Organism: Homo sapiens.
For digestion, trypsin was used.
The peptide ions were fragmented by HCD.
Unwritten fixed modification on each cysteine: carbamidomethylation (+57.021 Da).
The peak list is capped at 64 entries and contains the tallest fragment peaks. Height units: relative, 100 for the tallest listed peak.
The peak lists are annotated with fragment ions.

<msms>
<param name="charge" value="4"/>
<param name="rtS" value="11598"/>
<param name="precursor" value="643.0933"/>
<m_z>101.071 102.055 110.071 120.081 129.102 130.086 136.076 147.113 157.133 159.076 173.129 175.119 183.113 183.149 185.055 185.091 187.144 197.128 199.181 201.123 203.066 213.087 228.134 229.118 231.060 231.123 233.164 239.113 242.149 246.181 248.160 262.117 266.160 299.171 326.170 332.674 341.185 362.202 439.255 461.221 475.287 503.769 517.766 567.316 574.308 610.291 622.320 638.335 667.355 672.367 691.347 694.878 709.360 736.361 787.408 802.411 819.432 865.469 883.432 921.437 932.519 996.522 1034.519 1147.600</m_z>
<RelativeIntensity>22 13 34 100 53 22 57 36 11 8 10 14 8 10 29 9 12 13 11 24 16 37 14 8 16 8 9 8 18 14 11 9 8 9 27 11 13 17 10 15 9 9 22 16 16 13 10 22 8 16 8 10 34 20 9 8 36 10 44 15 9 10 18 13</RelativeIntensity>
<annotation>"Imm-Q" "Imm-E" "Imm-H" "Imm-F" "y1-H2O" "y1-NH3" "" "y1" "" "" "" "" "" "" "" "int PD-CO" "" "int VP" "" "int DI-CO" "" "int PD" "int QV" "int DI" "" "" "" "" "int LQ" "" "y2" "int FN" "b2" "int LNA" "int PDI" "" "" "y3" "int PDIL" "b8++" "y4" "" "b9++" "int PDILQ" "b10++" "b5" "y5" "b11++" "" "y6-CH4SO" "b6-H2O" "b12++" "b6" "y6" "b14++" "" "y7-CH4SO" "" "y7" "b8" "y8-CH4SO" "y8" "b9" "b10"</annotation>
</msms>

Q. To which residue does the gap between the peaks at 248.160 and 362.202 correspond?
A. The step is 114.042; asparagine (N) has residue mass 114.043 and matches it.

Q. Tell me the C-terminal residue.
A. Lysine [K].

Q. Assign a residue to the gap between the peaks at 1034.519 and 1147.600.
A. Gap of 113.081 observed, consistent with residue mass 113.084 for leucine or isoleucine (L/I).

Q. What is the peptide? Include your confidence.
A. KHSEQVPDILQLNAIFNM(ox)LNTK [99%]

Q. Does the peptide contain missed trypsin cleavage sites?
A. 1, on the C-terminal side of K1.

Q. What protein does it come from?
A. Caspase-1 (CASP1, P29466), residues 247 to 268.

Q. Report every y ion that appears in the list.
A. y1, y2, y3, y4, y5, y6, y7 and y8.